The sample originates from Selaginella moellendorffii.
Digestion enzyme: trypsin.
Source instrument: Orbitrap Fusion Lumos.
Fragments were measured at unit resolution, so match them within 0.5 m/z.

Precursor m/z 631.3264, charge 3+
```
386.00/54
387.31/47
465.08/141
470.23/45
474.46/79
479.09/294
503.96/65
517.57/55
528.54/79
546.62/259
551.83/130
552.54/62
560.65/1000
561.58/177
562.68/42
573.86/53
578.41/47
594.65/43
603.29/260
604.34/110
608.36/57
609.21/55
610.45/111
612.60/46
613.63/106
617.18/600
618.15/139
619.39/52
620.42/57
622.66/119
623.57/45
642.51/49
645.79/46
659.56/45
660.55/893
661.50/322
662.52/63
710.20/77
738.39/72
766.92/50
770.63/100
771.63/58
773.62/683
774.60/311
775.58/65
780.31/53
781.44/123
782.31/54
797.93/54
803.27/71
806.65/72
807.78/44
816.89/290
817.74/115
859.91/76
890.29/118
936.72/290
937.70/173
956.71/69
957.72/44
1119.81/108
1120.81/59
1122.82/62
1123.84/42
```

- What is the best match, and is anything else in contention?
  - IM[+15.9949]RPQQWYIGEWLR (confidence 99%)

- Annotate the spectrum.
  560.65 is b8^2; 660.55 is y5; 773.62 is y6; 617.18 is b9^2; 661.50 is y5+i; 774.60 is y6+i; 479.09 is b7^2; 936.72 is y7; 816.89 is y12^2; 937.70 is y7+i; 890.29 is y13^2; 1119.81 is b8; 770.63 is b6; 474.46 is y3; 710.20 is b11^2; 803.27 is b12^2; 956.71 is b7; 1122.82 is y8; 1120.81 is b8+i; 771.63 is b6+i; 957.72 is b7+i; 1123.84 is y8+i

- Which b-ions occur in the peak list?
  b6, b7, b8, b9, b11 and b12.